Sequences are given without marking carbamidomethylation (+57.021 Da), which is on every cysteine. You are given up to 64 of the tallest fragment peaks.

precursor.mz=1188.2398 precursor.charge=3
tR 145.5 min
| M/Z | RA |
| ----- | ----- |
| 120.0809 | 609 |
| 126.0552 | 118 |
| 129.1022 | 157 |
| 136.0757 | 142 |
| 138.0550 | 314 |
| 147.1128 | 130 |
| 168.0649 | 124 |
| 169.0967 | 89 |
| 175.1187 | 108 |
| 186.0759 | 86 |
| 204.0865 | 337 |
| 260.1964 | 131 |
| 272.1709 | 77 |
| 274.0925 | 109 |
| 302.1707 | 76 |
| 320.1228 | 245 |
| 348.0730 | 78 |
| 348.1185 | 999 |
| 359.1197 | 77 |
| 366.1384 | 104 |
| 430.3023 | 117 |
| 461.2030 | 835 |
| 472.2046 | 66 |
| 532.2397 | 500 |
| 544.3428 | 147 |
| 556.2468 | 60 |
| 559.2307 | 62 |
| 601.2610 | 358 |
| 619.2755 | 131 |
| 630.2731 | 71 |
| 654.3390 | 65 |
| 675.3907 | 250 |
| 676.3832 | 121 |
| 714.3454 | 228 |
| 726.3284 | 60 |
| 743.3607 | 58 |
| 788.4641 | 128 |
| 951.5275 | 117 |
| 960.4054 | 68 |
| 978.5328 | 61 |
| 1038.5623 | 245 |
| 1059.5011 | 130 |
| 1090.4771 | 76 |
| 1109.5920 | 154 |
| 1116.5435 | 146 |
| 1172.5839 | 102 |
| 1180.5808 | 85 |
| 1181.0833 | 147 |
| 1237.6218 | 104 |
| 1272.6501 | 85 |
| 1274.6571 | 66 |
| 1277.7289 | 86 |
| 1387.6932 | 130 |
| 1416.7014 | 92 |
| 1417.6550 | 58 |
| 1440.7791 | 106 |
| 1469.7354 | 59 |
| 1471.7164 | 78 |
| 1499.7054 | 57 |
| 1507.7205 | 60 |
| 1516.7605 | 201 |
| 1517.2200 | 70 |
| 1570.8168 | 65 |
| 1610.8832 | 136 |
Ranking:
- (fo)-GDFLASLENDIKPAFGTNQEDYASYIMNGIIK, strong
Modified residues: formylation on the N-terminus
Molecular formula: C159H240N38O53S
Calculated mass: 3561.6974 Da
Mass error: +0.1 ppm
Matched intensity: 69%
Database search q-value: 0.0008
From protein: Vesicle-fusing ATPase (Nsf, P46460)
Neutral mass: 3561.698 Da
Stretches of unproven order: G1-F3, L7-D10, P13-Q19, G29-I30
Marked peaks:
348.1185,b3
461.2030,b4
120.0809,F immonium
532.2397,b5
601.2610,b6-H2O
675.3907,y6
320.1228,a3
1038.5623,y9
714.3454,b7-H2O
1516.7605,y13
129.1022,y1-H2O
1109.5920,y10
544.3428,y5
1181.0833,y21^2 iso1
1116.5435,y20^2
136.0757,Y immonium
619.2755,b6
260.1964,y2
147.1128,y1
1387.6932,y12
1059.5011,y19-NH3^2
788.4641,y7
430.3023,y4
951.5275,y8
169.0967,int(PA)
1180.5808,y21^2
1272.6501,y11
359.1197,int(END)
1090.4771,b10
472.2046,int(LEND)
1507.7205,y27-NH3^2
1499.7054,y13-NH3

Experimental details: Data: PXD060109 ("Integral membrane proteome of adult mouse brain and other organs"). Organism: Mus musculus. Sample details: genotype: wild type; material: forebrain; extract: integral membrane fraction (carbonate-extracted); time: adult. Digestion: trypsin.